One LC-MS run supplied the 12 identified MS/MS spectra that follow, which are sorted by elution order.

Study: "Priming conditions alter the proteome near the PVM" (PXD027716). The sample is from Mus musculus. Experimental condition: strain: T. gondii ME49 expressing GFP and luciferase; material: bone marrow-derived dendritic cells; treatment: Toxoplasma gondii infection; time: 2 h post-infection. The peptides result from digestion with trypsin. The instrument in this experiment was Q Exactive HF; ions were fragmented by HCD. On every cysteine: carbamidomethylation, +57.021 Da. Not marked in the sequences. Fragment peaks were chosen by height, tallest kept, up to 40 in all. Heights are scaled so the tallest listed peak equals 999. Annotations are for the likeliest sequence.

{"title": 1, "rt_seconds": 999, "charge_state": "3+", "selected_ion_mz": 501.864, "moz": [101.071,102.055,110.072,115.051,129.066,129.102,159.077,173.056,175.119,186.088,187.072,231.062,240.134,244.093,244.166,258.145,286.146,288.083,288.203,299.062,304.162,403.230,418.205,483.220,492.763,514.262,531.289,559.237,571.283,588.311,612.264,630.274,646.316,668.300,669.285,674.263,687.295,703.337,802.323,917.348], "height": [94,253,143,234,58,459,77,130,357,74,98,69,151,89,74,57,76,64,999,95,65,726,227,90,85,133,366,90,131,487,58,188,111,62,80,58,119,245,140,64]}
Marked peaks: 175.12 is y1 +R, 304.16 is y2 +E, 418.21 is y3 +N, 531.29 is y4 +L, 646.32 is y5 +D, 514.26 is y4-NH3, 102.06 is immonium E, 110.07 is immonium H
Best hit: CGHGEDSDDLNER
Confidence: fairly confident, 90%
Further peaks fit a co-eluting peptide: GGEKEEGDDGQDLR [z=3] - 115.05 is b2, 244.09 is b3, 288.20 is y2, 403.23 is y3, 588.31 is y5, 630.27 is b6, 687.30 is b7, 703.34 is y6, 802.32 is b8, 917.35 is b9

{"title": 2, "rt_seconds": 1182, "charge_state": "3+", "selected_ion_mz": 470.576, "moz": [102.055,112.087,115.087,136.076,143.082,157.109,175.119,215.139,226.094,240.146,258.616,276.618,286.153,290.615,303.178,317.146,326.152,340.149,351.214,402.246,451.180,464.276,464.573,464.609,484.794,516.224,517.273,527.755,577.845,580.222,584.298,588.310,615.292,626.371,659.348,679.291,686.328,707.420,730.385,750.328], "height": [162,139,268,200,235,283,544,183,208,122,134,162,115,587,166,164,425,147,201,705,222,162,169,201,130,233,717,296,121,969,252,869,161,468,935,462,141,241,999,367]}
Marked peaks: 175.12 is y1 +R, 527.76 is y9++, 584.30 is y10++ +L, 157.11 is y1-H2O, 286.15 is y2-H2O, 102.06 is a1, 215.14 is a2, 464.57 is parent-H2O+++, 112.09 is immonium R-NH3
Best hit: ELLSHSADRPER
Confidence: fairly confident, 90%
Further peaks fit a co-eluting peptide: RM(ox)M(ox)EVAAADVQR [z=3] - 303.18 is y2, 402.25 is y3, 451.18 is b3, 517.27 is y4, 580.22 is b4, 588.31 is y5, 659.35 is y6, 679.29 is b5, 730.39 is y7, 750.33 is b6

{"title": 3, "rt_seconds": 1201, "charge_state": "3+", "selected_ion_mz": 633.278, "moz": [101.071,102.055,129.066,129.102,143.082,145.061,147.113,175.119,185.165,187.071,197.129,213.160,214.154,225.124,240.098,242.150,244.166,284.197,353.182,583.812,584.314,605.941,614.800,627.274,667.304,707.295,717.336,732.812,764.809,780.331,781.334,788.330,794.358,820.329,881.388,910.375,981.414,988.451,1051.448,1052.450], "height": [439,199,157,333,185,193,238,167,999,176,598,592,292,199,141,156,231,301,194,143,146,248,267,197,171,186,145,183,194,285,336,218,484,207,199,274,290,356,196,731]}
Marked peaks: 147.11 is y1 +K, 707.30 is y11++, 764.81 is y12++ +D, 242.15 is b2 +QL, 129.10 is y1-H2O, 732.81 is y12-CH4SO++, 820.33 is y13-NH3++, 225.12 is b2-NH3, 353.18 is b3-NH3, 667.30 is b6-H2O, 101.07 is a1, 214.15 is a2, 627.27 is parent-H2O+++, 102.06 is immonium E
Best hit: QLQDAEQEM(ox)EEM(ox)KEK
Confidence: fairly confident, 90%

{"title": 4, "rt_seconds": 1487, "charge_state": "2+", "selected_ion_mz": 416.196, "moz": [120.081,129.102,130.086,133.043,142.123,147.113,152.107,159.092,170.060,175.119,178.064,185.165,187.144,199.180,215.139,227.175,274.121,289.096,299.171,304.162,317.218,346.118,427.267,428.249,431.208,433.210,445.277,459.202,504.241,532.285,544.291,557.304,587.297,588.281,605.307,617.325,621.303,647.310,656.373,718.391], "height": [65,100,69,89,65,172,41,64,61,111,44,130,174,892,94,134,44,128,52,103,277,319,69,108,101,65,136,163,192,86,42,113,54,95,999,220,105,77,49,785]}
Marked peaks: 175.12 is y1 +R, 304.16 is y2 +E, 433.21 is y3 +E, 504.24 is y4 +A
Best hit: TEPAEER
Confidence: fairly confident, 90%

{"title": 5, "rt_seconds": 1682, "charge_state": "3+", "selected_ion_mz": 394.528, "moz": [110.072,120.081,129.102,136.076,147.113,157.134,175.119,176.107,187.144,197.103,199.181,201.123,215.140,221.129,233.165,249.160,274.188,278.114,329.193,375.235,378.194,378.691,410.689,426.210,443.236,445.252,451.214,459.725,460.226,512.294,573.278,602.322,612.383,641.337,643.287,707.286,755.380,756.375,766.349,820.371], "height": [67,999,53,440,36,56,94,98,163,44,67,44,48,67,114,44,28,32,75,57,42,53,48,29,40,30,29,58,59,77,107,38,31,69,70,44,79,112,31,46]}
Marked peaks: 147.11 is y1 +K, 707.29 is y5, 820.37 is y6 +I, 410.69 is y6++, 129.10 is y1-H2O, 643.29 is y5-CH4SO, 756.38 is y6-CH4SO, 378.69 is y6-CH4SO++, 221.13 is a2, 110.07 is immonium H, 120.08 is immonium F
Best hit: FTIIM(ox)EHM(ox)K
Confidence: fairly confident, 90%
Further peaks fit a co-eluting peptide: FLYNEHTVR [z=3] - 175.12 is y1, 274.19 is y2, 375.24 is y3, 512.29 is y4, 641.34 is y5, 755.38 is y6

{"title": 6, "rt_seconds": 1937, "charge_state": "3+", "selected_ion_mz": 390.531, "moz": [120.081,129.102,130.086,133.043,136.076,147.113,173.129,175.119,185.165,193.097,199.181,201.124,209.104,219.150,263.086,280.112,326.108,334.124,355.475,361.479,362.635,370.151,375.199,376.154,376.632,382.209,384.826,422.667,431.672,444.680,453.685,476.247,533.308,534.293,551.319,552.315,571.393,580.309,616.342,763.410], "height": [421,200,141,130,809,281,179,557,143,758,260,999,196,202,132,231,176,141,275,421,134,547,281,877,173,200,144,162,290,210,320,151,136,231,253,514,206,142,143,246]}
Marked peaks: 147.11 is y1 +K, 616.34 is y5, 763.41 is y6 +F, 382.21 is y6++, 129.10 is y1-H2O, 130.09 is y1-NH3, 133.04 is a1, 280.11 is a2, 120.08 is immonium F
Best hit: CFVFDRPTK
Confidence: fairly confident, 90%

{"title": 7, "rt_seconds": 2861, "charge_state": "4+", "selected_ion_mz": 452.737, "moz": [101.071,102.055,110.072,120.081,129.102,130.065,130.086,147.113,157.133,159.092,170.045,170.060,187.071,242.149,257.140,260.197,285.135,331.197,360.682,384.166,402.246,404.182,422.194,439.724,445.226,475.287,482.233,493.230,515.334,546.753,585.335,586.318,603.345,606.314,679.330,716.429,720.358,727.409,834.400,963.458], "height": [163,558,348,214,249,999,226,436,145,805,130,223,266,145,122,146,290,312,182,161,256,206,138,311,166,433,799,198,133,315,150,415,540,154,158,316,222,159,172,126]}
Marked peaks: 147.11 is y1 +K, 260.20 is y2 +I, 475.29 is y4 +NT, 603.35 is y5 +Q, 716.43 is y6 +L, 285.14 is b2 +HF, 422.19 is b3 +H, 493.23 is b4 +A, 606.31 is b5 +L, 720.36 is b7 +GG, 360.68 is b7++, 963.46 is b9 +WG, 482.23 is b9++, 546.75 is b10++ +E, 129.10 is y1-H2O, 130.09 is y1-NH3, 585.34 is y5-H2O, 586.32 is y5-NH3, 404.18 is b3-H2O, 257.14 is a2, 187.07 is internal GE, 242.15 is internal LQ, 101.07 is immonium Q, 102.06 is immonium E, 110.07 is immonium H, 120.08 is immonium F, 159.09 is immonium W
Best hit: HFHALGGWGELQNTIK
Confidence: confident, 99%

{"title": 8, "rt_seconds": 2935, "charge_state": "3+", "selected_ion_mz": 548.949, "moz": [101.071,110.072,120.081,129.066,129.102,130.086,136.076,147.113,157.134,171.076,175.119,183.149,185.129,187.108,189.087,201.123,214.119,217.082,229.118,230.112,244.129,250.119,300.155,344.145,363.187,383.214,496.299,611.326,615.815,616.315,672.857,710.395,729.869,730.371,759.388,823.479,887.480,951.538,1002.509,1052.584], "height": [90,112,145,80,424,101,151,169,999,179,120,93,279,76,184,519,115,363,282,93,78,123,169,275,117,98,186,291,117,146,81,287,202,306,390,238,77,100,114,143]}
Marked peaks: 175.12 is y1 +R, 383.21 is y3 +HA, 496.30 is y4 +L, 611.33 is y5 +D, 710.40 is y6 +V, 823.48 is y7 +L, 951.54 is y8 +Q, 1052.58 is y9 +T, 217.08 is b2 +TD, 189.09 is a2, 101.07 is immonium Q, 110.07 is immonium H, 136.08 is immonium Y
Best hit: TDVNYTQLVDLHAR
Confidence: confident, 99%

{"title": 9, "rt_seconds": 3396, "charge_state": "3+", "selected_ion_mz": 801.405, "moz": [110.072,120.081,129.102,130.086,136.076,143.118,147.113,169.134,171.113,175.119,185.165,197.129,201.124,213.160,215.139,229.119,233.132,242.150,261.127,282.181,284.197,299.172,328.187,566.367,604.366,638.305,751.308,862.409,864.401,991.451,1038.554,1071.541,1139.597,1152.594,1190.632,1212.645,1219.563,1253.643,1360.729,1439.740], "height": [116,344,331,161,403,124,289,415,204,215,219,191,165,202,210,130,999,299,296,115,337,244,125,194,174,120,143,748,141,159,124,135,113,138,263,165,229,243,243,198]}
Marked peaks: 147.11 is y1 +K, 604.37 is y5, 1038.55 is y9, 1152.59 is y10 +N, 1253.64 is y11 +T, 1439.74 is y13 +SV, 1071.54 is y20++, 261.13 is b2 +M(ox)L, 751.31 is b7, 864.40 is b8 +L, 129.10 is y1-H2O, 130.09 is y1-NH3, 197.13 is b2-CH4SO, 233.13 is a2, 120.08 is immonium F
Best hit: M(ox)LGGNDFLVSVTNSM(ox)TVSELKK
Confidence: fairly confident, 90%
Further peaks fit a co-eluting peptide: AVLVDLEPGTMDSVR [z=2] - 171.11 is b2, 175.12 is y1, 284.20 is b3, 862.41 is y8, 991.45 is y9, 1219.56 is y11

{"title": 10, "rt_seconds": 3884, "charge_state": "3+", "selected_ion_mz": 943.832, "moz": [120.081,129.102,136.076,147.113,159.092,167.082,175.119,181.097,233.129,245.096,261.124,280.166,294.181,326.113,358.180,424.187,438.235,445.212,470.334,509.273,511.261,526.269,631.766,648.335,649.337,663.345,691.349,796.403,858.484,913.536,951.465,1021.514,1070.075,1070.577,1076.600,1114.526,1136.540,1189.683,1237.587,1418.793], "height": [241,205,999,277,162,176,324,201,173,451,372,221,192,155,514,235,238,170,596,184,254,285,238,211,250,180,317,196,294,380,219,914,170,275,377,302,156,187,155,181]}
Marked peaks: 147.11 is y1 +K, 470.33 is y4 +PLI, 913.54 is y8, 1076.60 is y9 +Y, 1189.68 is y10 +L, 1418.79 is y13 +GTA, 858.48 is y16++ +PSL, 1070.08 is y19++ +PYY, 245.10 is b2 +M(ox)P, 358.18 is b3 +L, 445.21 is b4 +S, 691.35 is b6 +VF, 951.47 is b8 +PY, 1114.53 is b9 +Y, 129.10 is y1-H2O, 181.10 is b2-CH4SO, 294.18 is b3-CH4SO, 526.27 is b5-H2O, 233.13 is internal PY-CO, 261.12 is internal PY, 424.19 is internal PYY, 120.08 is immonium F, 136.08 is immonium Y, 1070.58 is y19++ isotope
Best hit: M(ox)PLSVFPYYPSLGTALYGEEKPLIK
Confidence: confident, 99%
Further peaks fit a co-eluting peptide: LDWSHNFTNM(ox)LGYTDPQFTELMR [z=3] - 175.12 is y1, 649.34 is y5, 796.40 is y6, 1021.51 is y8, 1136.54 is y9, 1237.59 is y10

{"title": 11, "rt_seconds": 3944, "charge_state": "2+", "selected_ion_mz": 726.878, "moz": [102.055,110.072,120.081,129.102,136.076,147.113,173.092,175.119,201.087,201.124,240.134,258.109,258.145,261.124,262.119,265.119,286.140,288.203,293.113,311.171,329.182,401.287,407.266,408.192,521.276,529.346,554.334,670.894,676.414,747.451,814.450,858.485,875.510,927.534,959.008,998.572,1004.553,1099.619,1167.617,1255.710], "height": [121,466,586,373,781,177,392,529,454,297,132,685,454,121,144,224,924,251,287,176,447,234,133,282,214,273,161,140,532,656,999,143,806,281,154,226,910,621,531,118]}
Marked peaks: 175.12 is y1 +R, 288.20 is y2 +L, 401.29 is y3 +L, 529.35 is y4 +Q, 676.41 is y5 +F, 747.45 is y6 +A, 875.51 is y7 +Q, 1004.55 is y8 +E, 1167.62 is y9 +Y, 286.14 is b3 +DGL, 858.49 is y7-NH3, 258.15 is a3, 258.11 is internal EQ, 265.12 is internal YE-CO, 293.11 is internal YE, 102.06 is immonium E, 120.08 is immonium F, 136.08 is immonium Y
Best hit: DGLYEQAFQLLR
Confidence: confident, 99%

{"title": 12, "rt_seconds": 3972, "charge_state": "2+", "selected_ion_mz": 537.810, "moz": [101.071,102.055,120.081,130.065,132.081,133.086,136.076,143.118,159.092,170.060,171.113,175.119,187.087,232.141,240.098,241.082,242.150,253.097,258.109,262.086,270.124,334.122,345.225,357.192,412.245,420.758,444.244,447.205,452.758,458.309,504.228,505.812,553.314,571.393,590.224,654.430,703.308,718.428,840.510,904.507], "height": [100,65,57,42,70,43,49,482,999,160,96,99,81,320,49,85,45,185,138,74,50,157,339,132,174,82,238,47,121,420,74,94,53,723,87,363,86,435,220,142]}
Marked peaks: 175.12 is y1 +R, 232.14 is y2 +G, 345.23 is y3 +L, 458.31 is y4 +L, 571.39 is y5 +L, 718.43 is y6 +M(ox), 904.51 is y7 +W, 452.76 is y7++, 171.11 is b2 +GL, 357.19 is b3 +W, 504.23 is b4 +M(ox), 654.43 is y6-CH4SO, 840.51 is y7-CH4SO, 420.76 is y7-CH4SO++, 444.24 is y7-NH3++, 553.31 is b5-CH4SO, 143.12 is a2, 505.81 is parent-CH4SO++, 334.12 is internal WM(ox), 447.21 is internal LWM(ox), 159.09 is immonium W
Best hit: GLWM(ox)LLLGR
Confidence: confident, 99%